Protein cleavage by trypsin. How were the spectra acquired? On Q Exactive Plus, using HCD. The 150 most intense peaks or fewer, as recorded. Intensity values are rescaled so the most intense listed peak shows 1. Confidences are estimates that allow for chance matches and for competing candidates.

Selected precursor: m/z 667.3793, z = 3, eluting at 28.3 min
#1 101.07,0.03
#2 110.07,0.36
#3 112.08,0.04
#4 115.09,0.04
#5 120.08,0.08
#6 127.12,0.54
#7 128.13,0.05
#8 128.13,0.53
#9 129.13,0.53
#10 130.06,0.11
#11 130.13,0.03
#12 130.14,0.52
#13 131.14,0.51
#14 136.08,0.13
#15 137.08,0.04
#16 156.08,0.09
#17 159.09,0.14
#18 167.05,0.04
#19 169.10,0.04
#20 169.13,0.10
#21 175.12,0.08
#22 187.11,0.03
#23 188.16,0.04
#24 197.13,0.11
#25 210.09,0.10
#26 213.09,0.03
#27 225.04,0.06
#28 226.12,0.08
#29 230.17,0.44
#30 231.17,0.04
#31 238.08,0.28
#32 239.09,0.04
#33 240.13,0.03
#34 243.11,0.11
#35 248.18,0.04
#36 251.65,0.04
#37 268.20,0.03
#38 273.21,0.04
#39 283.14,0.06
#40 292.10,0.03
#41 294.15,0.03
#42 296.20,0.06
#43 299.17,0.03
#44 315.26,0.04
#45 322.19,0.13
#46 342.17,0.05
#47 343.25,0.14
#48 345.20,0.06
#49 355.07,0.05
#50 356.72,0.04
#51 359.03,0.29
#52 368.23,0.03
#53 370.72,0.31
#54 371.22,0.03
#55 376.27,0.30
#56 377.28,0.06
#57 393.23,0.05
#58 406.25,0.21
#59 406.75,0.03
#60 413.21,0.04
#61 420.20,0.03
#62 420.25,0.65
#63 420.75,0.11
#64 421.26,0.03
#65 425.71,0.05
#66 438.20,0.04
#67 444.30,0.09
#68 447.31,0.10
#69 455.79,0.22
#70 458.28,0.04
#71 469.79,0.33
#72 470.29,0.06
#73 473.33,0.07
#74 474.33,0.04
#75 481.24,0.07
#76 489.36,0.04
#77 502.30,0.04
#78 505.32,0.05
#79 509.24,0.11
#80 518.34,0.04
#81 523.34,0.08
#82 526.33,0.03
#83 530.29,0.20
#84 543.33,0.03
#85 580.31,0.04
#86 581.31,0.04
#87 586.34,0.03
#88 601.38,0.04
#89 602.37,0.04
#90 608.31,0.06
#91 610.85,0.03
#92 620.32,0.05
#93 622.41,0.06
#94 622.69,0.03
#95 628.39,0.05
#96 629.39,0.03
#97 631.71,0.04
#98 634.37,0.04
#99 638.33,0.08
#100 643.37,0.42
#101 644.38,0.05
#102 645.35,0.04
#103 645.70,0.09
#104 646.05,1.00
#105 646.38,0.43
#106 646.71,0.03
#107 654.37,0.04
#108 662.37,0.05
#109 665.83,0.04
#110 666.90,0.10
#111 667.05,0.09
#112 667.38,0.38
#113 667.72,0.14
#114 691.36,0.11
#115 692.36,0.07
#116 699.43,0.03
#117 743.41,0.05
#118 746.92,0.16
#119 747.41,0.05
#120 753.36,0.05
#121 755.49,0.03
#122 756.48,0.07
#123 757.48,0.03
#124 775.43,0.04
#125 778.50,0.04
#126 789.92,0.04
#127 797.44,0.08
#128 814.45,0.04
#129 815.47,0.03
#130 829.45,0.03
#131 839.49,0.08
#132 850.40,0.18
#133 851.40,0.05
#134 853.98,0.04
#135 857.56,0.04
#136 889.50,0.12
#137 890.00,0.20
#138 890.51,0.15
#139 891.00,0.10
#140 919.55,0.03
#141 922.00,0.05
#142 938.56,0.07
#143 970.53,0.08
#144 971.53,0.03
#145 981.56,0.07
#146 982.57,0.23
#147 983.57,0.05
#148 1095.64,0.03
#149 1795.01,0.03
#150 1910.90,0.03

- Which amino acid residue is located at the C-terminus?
  Histidine (H).

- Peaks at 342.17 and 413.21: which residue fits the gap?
  The two peaks differ by 71.04; this matches alanine (A), residue mass 71.04.

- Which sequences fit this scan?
  [TMT6plex]-YHLPVVIVPDGPAAVSH (99%)

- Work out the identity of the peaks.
  immonium H 110.07; reporter ion 127.12; reporter ion 128.13; reporter ion 128.13; reporter ion 129.13; reporter ion 130.13; reporter ion 130.14; reporter ion 131.14; immonium Y 136.08; immonium Y+i 137.08; y1 156.08; internal GPA 226.12; tag ion 230.17; tag ion+i 231.17; internal PAA 240.13; y2 243.11; internal PVV 296.20; b3^2 322.19; y3 342.17; b4^2 370.72; b4^2+i 371.22; b1 393.23; y4 413.21; b5^2 420.25; b5^2+i 420.75; b5^2+2i 421.26; y9^2 425.71; internal PDGPA 438.20; b6^2 469.79; b6^2+i 470.29; a2 502.30; internal PDGPAA 509.24; b7^2 526.33; b2 530.29; y6 581.31; y7-18 620.32; y7 638.33; b3 643.37; b3+i 644.38; y8 753.36; b5 839.49; y9 850.40; y9+i 851.40; b6 938.56